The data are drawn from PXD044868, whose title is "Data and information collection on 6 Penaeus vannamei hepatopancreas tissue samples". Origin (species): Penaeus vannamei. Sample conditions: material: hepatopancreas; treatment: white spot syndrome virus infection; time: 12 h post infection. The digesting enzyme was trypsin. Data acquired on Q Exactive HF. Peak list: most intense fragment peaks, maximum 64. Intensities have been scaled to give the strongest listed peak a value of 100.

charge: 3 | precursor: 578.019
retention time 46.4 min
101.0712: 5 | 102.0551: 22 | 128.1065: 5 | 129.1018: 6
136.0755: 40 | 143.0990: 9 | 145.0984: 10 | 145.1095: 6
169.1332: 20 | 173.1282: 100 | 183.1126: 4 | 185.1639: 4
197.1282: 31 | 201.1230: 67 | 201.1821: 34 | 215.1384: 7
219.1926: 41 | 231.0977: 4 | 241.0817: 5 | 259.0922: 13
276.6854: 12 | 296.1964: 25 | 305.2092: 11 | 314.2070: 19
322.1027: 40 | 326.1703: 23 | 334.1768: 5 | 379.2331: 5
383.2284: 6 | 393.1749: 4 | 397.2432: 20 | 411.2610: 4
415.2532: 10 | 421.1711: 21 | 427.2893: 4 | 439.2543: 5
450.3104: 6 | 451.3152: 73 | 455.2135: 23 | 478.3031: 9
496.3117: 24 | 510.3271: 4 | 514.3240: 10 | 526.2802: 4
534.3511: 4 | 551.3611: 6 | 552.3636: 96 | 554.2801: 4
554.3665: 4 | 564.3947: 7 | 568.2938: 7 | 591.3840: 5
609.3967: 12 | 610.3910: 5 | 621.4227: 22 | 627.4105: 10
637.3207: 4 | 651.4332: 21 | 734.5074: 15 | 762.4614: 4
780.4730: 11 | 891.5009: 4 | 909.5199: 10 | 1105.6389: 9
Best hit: TVITVLPVEEVTK(itraq8)
Certainty: 99%
Modifications: an iTRAQ 8-plex tag on K13
Elemental formula: C72[13C]7H138N17[15N]O24
Theoretical neutral mass: 1731.0337 Da
Bonds covered: 10 of 12
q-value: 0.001
Protein match: Proteasome subunit alpha type (C7M84_016797, A0A423SM29)
Protein positions: 224-236
Peak identities:
102.0551 → imm(E)
169.1332 → internal PV-CO
173.1282 → a2
183.1126 → b2-H2O
197.1282 → internal PV
201.1230 → b2
215.1384 → internal IT
231.0977 → internal EE-CO
241.0817 → internal EE-H2O
259.0922 → internal EE
276.6854 → y2++
296.1964 → b3-H2O
314.2070 → b3
326.1703 → internal PVE
397.2432 → b4-H2O
411.2610 → internal TVLP
415.2532 → b4
427.2893 → internal ITVL
439.2543 → internal LPVE
451.3152 → y1
455.2135 → internal PVEE
496.3117 → b5-H2O
514.3240 → b5
534.3511 → y2-H2O
552.3636 → y2
554.2801 → internal PVEEV
609.3967 → b6-H2O
627.4105 → b6
651.4332 → y3
762.4614 → y4-H2O
780.4730 → y4
891.5009 → y5-H2O
909.5199 → y5
1105.6389 → y7